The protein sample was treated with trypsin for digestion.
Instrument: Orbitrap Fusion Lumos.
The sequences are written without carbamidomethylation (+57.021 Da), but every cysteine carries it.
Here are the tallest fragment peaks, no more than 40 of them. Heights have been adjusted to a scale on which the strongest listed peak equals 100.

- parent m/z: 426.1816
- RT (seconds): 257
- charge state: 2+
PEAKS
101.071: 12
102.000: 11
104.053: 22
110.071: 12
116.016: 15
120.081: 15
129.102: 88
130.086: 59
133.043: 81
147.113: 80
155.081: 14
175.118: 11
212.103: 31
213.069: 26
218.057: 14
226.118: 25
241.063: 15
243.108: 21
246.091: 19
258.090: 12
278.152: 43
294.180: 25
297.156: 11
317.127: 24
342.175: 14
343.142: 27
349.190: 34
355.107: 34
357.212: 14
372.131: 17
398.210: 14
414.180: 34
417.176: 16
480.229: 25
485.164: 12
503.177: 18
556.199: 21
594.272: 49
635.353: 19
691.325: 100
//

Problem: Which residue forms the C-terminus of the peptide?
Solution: Lysine [K].

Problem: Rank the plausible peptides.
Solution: CPNMAMK [99%]

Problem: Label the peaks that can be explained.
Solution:
  147.113 y1
  278.152 y2
  349.190 y3
  480.229 y4
  594.272 y5
  691.325 y6
  258.090 b2
  372.131 b3
  503.177 b4
  129.102 y1-H2O
  130.086 y1-NH3
  355.107 b3-NH3
  485.164 b4-H2O
  556.199 b5-H2O
  133.043 a1
  417.176 precursor-H2O^2
  212.103 int(PN)
  246.091 int(NM)
  317.127 int(NMA)
  343.142 int(PNM)
  414.180 int(PNMA)
  104.053 M immonium

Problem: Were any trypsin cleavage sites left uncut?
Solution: None present.